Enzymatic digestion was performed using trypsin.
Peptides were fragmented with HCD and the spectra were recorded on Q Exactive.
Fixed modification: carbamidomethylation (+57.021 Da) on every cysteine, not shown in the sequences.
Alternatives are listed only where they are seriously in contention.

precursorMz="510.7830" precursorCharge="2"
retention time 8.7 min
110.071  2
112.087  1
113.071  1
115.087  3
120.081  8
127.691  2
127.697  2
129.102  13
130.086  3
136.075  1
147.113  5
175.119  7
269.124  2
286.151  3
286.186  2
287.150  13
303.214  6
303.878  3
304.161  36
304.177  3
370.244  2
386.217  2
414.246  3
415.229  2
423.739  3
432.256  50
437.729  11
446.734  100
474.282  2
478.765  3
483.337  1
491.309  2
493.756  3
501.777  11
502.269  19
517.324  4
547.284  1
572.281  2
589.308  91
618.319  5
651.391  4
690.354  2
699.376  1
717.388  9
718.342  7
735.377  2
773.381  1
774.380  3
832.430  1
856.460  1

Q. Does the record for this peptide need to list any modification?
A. Yes. On the peptide: deamidation on Q6.

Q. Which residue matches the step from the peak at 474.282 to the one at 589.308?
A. Peak-to-peak difference 115.026; matches aspartate (D), residue mass 115.027.

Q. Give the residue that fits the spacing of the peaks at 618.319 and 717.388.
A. With a residue mass of 99.068, valine (V) matches the gap of 99.069.

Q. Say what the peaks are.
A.
589.308  b5
432.256  y3
502.269  precursor-NH3^2
129.102  y1-H2O
287.150  b2-NH3
501.777  precursor-H2O^2
437.729  b7^2
717.388  y6
120.081  F immonium
303.214  y2
147.113  y1
618.319  y5
286.151  b5-H2O^2
304.177  b2
414.246  y3-H2O
130.086  y1-NH3
572.281  b5-NH3
415.229  y3-NH3
386.217  b3-NH3
474.282  b4
286.186  y2-NH3
699.376  y6-H2O
112.087  R-NH3 immonium
856.460  y7-NH3
547.284  y4

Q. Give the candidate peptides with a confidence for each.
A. FRVADQ[Deamidated]RK
Chance of being right: 99%
Also possible: nothing close

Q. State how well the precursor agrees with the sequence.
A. The deviation from the calculated m/z of 510.7829 is +0.2 ppm.

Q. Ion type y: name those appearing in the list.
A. y1, y2, y3, y4, y5 and y6.